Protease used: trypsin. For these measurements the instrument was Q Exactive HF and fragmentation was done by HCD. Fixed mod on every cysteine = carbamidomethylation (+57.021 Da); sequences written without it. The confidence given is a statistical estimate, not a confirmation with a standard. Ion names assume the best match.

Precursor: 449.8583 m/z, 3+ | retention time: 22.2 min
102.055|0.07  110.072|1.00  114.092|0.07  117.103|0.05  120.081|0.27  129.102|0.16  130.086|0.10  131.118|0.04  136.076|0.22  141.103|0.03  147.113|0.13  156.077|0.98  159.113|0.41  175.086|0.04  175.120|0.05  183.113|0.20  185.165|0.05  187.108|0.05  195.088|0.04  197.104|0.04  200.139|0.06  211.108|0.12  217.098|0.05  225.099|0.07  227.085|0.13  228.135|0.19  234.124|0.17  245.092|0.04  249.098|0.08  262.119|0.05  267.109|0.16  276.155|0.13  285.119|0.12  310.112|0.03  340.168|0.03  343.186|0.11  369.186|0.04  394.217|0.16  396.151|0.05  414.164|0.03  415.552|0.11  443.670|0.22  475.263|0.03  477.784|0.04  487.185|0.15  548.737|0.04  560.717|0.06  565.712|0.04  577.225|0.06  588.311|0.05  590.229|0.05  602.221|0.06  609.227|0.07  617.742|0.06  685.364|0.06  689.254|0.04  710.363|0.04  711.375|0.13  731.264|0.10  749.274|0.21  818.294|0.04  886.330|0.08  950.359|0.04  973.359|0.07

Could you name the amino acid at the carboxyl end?
H, histidine.

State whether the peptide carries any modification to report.
Modifications to report: none.

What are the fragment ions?
102.06 immonium E | 110.07 immonium H | 120.08 immonium F | 136.08 immonium Y | 156.08 y1 | 195.09 int. HG | 197.10 int. SH-CO | 200.14 a2 | 211.11 b2-NH3 | 225.10 int. SH | 228.14 b2 | 234.12 int. NF-CO | 262.12 int. NF | 267.11 y2-H2O | 285.12 y2 | 310.11 int. HGD | 396.15 y3-H2O | 414.16 y3 | 443.67 y7^2+ | 487.19 y8^2+ | 560.72 y9^2+ | 577.23 y4 | 609.23 y10-NH3^2+ | 617.74 y10^2+ | 731.26 y6-H2O | 749.27 y6 | 886.33 y7 | 973.36 y8

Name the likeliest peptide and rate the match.
LNFSHGDYEEH (high)

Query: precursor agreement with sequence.
The theoretical value, m/z 449.8582, yields a relative error of +0.2 ppm.

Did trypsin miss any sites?
None were missed.

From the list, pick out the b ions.
b2.